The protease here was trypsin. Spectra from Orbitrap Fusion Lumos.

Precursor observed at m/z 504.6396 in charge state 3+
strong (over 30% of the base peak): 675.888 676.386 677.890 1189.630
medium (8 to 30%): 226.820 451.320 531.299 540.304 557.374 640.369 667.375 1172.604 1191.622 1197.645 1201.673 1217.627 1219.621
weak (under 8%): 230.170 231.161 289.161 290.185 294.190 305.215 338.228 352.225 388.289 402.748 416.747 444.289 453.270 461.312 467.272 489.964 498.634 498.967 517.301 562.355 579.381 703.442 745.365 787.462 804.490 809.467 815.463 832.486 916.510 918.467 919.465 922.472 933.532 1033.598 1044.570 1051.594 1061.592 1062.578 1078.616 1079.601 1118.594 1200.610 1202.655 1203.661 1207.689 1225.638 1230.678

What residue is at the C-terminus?
Lysine [K].

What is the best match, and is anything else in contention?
{"(tmtpro)-RIEETQK(tmtpro)": 0.98}

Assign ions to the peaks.
451.32 y1 | 579.38 y2 | 809.47 y4 | 1051.59 y6 | 461.31 b1 | 231.16 b1++ | 703.44 b3 | 352.23 b3++ | 832.49 b4 | 416.75 b4++ | 933.53 b5 | 467.27 b5++ | 1061.59 b6 | 531.30 b6++ | 562.36 y2-NH3 | 517.30 y6-H2O++ | 557.37 b2-NH3 | 815.46 b4-NH3 | 916.51 b5-NH3 | 1044.57 b6-NH3 | 804.49 a4 | 1033.60 a6 | 498.63 precursor-H2O+++ | 498.97 precursor-NH3+++ | 305.22 tag ion

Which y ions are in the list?
y1, y2, y4 and y6.

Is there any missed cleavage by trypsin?
The number of missed sites is 1: after R1.